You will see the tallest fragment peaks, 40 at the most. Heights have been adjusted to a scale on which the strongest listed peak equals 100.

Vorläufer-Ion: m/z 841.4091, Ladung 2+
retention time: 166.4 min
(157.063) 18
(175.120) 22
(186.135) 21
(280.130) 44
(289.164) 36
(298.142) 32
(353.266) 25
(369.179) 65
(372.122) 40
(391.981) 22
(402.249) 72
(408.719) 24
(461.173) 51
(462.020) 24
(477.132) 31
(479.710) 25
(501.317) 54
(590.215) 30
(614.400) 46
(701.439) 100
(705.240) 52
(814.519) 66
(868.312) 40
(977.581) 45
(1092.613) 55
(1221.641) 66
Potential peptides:
* (fo)-LSC(cm)AEDYLSLVLNR, 90%
Modified residues: formylation on the N-terminus and carboxymethylation on C3 | Chemical formula: C72H116N18O26S | Calculated mass: 1680.8029 Da | Mass error: +0.5 ppm | Bond coverage: 10 of 13 | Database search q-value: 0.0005 | Observed mass: 1680.804 Da | Order not shown by the fragments: L1-A4
Fragment matches:
y1	175.120
y2	289.164
y3	402.249
y4	501.317
y5	614.400
y6	701.439
y7	814.519
y8	977.581
y9	1092.613
y10	1221.641
b4	461.173
b5	590.215
b6	705.240
b7	868.312
b3-H2O	372.122
int C(cm)AED	477.132

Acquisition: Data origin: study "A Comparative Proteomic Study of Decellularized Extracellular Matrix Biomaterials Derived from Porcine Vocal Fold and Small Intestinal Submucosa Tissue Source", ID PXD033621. Sample from Sus scrofa. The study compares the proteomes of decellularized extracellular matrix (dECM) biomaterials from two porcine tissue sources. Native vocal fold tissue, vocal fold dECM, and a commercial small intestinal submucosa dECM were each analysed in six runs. The sample: material: vocal fold; treatment: decellularized. enzyme=trypsin. Data acquired on Orbitrap Fusion.